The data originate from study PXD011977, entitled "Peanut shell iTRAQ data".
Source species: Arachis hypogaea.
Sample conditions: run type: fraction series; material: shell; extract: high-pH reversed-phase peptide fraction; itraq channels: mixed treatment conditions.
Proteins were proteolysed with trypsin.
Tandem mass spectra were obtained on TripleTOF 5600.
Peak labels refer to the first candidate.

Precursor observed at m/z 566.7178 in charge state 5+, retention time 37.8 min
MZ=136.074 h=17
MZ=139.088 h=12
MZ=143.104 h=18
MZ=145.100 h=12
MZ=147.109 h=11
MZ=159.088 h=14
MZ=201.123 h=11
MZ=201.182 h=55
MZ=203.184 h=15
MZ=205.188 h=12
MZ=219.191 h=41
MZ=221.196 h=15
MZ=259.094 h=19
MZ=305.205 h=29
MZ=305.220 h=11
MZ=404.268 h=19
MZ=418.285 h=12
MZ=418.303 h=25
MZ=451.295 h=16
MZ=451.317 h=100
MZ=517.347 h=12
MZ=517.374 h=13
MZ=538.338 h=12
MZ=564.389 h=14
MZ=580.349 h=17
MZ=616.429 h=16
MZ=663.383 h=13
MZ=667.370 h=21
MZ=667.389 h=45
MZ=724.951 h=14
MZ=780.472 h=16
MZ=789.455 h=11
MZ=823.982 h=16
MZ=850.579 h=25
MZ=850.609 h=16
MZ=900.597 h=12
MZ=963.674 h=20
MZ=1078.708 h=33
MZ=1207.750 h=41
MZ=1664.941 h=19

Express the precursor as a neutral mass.
Evaluating 5 × (m/z − 1.00728) gives 2828.553 Da.

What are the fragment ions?
451.317 -> y1 | 667.389 -> y3 | 780.472 -> y4 | 418.303 -> b1 | 850.609 -> b2 | 963.674 -> b3 | 1078.708 -> b4 | 1207.750 -> b5 | 724.951 -> b7(2+) | 1664.941 -> b9 | 823.982 -> b9-18(2+) | 201.123 -> int(SL)

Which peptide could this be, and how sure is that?
#1 (itraq8)-IK(itraq8)IDELQESLNSAISEK(itraq8), 99%